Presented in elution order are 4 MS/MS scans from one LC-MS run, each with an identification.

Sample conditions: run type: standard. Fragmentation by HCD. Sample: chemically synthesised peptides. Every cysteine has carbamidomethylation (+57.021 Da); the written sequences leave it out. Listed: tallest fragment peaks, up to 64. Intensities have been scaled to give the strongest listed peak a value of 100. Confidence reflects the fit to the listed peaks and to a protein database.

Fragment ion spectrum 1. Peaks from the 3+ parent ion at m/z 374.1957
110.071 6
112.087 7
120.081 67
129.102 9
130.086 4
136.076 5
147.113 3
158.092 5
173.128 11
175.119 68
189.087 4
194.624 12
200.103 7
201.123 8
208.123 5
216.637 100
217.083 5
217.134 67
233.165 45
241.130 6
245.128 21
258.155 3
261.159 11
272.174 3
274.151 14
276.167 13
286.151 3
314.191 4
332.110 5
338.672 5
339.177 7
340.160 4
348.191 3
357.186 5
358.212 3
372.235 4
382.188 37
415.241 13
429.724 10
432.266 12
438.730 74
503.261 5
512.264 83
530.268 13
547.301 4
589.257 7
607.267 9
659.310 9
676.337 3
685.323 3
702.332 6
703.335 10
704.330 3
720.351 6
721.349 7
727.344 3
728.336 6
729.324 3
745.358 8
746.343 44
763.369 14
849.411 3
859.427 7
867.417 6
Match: PFLSEDTRR
Posterior probability: 0.99
Other candidates: -
What each peak is: 175.119 (y1); 432.266 (y3); 216.637 (y3^2); 274.151 (y4^2); 676.337 (y5); 338.672 (y5^2); 763.369 (y6); 382.188 (y6^2); 438.730 (y7^2); 512.264 (y8^2); 245.128 (b2); 358.212 (b3); 158.092 (y1-NH3); 314.191 (y2-NH3); 415.241 (y3-NH3); 208.123 (y3-NH3^2); 530.268 (y4-NH3); 659.310 (y5-NH3); 745.358 (y6-H2O); 746.343 (y6-NH3); 859.427 (y7-NH3); 429.724 (y7-H2O^2); 503.261 (y8-H2O^2); 217.134 (a2); 173.128 (int. LS-CO); 189.087 (int. SE-CO); 201.123 (int. LS); 217.083 (int. SE); 233.165 (int. FL-CO); 258.155 (int. TR); 261.159 (int. FL); 332.110 (int. SED); 348.191 (int. FLS); 112.087 (immonium R-NH3); 120.081 (immonium F)

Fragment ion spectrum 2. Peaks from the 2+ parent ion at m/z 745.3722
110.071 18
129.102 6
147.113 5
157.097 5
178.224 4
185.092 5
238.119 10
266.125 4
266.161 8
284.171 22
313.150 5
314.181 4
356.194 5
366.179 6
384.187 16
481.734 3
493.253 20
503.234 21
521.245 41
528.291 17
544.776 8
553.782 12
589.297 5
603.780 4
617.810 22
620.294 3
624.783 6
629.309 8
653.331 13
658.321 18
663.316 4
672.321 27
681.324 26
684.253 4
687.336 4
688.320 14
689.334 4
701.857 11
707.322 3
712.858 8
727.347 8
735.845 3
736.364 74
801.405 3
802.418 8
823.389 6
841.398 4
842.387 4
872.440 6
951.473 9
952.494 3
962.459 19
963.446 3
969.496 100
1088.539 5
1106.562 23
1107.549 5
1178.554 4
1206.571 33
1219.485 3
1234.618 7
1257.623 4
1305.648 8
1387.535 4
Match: SPAGAHPALCPFHK
Posterior probability: 0.99
Other candidates: -
What each peak is: 147.113 (y1); 284.171 (y2); 528.291 (y4); 688.320 (y5); 801.405 (y6); 872.440 (y7); 969.496 (y8); 1106.562 (y9); 553.782 (y9^2); 589.297 (y10^2); 1234.618 (y11); 617.810 (y11^2); 1305.648 (y12); 653.331 (y12^2); 701.857 (y13^2); 185.092 (b2); 313.150 (b4); 384.187 (b5); 521.245 (b6); 689.334 (b8); 802.418 (b9); 962.459 (b10); 481.734 (b10^2); 1206.571 (b12); 603.780 (b12^2); 672.321 (b13^2); 129.102 (y1-H2O); 266.161 (y2-H2O); 238.119 (b3-H2O); 366.179 (b5-H2O); 503.234 (b6-H2O); 663.316 (b13-H2O^2); 157.097 (a2); 356.194 (a5); 493.253 (a6); 736.364 (parent-H2O^2); 266.125 (int. GAH); 110.071 (immonium H)

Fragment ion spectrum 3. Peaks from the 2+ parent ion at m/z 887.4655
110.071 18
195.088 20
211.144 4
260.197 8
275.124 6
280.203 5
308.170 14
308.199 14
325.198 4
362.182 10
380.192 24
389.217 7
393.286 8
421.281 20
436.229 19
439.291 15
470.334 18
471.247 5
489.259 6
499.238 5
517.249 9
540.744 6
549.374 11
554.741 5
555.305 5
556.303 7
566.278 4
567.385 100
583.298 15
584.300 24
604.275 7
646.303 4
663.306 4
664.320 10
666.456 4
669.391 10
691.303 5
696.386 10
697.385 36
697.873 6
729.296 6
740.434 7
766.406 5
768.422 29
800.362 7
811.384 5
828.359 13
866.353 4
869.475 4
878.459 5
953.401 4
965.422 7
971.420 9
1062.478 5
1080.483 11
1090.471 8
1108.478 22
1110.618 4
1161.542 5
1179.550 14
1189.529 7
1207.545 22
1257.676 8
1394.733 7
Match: EIHHFFCHVPPLLK
Posterior probability: 0.99
Other candidates: -
What each peak is: 260.197 (y2); 470.334 (y4); 567.385 (y5); 666.456 (y6); 1110.618 (y9); 1257.676 (y10); 1394.733 (y11); 697.873 (y11^2); 766.406 (y12^2); 380.192 (b3); 517.249 (b4); 664.320 (b5); 811.384 (b6); 971.420 (b7); 1108.478 (b8); 554.741 (b8^2); 1207.545 (b9); 604.275 (b9^2); 362.182 (b3-H2O); 499.238 (b4-H2O); 646.303 (b5-H2O); 953.401 (b7-H2O); 1090.471 (b8-H2O); 1189.529 (b9-H2O); 489.259 (a4); 1080.483 (a8); 1179.550 (a9); 878.459 (parent-H2O^2); 211.144 (int. PL); 275.124 (int. HH); 308.199 (int. PPL); 421.281 (int. PPLL); 110.071 (immonium H)

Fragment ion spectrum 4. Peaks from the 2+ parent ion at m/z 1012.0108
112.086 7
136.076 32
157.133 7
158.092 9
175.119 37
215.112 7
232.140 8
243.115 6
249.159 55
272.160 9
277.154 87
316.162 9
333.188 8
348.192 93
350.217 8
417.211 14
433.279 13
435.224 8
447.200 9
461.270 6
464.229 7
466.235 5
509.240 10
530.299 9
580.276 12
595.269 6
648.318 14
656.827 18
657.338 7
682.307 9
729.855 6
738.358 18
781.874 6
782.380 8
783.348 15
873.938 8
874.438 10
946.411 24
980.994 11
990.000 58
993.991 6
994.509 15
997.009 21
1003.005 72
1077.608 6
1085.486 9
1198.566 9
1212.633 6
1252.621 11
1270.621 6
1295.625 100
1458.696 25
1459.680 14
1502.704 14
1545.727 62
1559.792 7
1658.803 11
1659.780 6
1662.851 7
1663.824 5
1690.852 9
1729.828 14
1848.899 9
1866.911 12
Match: YLAISYPLRYTSMMTGR
Posterior probability: 0.99
Other candidates: -
What each peak is: 175.119 (y1); 232.140 (y2); 333.188 (y3); 464.229 (y4); 595.269 (y5); 682.307 (y6); 783.348 (y7); 946.411 (y8); 656.827 (y11^2); 738.358 (y12^2); 781.874 (y13^2); 873.938 (y15^2); 277.154 (b2); 348.192 (b3); 461.270 (b4); 1077.608 (b9); 1559.792 (b13); 1848.899 (b16); 158.092 (y1-NH3); 215.112 (y2-NH3); 316.162 (y3-NH3); 447.200 (y4-NH3); 1085.486 (y9-NH3); 1198.566 (y10-NH3); 1295.625 (y11-NH3); 648.318 (y11-NH3^2); 1458.696 (y12-NH3); 1545.727 (y13-NH3); 1658.803 (y14-NH3); 1729.828 (y15-NH3); 530.299 (b5-H2O); 249.159 (a2); 433.279 (a4); 1003.005 (parent-H2O^2); 272.160 (int. AIS); 435.224 (int. AISY); 112.086 (immonium R-NH3); 136.076 (immonium Y); 782.380 (y13^2 13C); 874.438 (y15^2 13C)